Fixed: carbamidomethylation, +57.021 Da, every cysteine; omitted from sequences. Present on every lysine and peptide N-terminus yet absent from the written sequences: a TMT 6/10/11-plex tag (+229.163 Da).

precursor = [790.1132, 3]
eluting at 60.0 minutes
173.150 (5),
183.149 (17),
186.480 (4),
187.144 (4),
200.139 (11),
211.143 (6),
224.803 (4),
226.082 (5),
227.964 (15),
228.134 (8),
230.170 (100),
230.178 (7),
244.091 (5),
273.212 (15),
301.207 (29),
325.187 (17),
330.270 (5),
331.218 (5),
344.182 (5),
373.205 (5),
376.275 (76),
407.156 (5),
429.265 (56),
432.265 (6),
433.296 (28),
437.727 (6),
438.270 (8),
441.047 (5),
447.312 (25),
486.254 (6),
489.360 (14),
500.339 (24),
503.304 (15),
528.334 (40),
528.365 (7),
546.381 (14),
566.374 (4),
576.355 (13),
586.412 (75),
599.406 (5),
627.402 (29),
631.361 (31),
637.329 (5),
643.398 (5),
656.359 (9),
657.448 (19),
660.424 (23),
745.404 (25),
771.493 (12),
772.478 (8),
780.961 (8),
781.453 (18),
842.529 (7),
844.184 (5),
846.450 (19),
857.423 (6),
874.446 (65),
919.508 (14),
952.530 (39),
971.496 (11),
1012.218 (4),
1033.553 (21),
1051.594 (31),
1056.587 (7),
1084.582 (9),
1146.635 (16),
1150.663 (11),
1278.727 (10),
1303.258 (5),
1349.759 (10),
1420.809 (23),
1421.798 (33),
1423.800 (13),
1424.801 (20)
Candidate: TTAQNEPINLTNANAPIK (0.99)
Modified residues: only the fixed ones; Elemental formula: C97[13C]8H176N26[15N]2O33; Intensity explained: 41%; Cleavages seen: 14 of 17; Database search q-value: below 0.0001
Marked peaks:
* 230.170 = cleaved tag
* 325.187 = PIN internal
* 331.218 = b1
* 376.275 = y1
* 432.265 = b2
* 438.270 = PINL internal
* 489.360 = y2
* 503.304 = b3
* 586.412 = y3
* 631.361 = b4
* 657.448 = y4
* 745.404 = b5
* 771.493 = y5
* 842.529 = y6
* 846.450 = a6
* 857.423 = b6-NH3
* 874.446 = b6
* 971.496 = b7
* 1056.587 = a8
* 1084.582 = b8

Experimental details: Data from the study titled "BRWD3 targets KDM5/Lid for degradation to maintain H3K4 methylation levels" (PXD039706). The origin of the sample is Drosophila melanogaster. The proteins underwent trypsin digestion. Fragmentation was carried out by HCD, with Orbitrap Fusion as the instrument.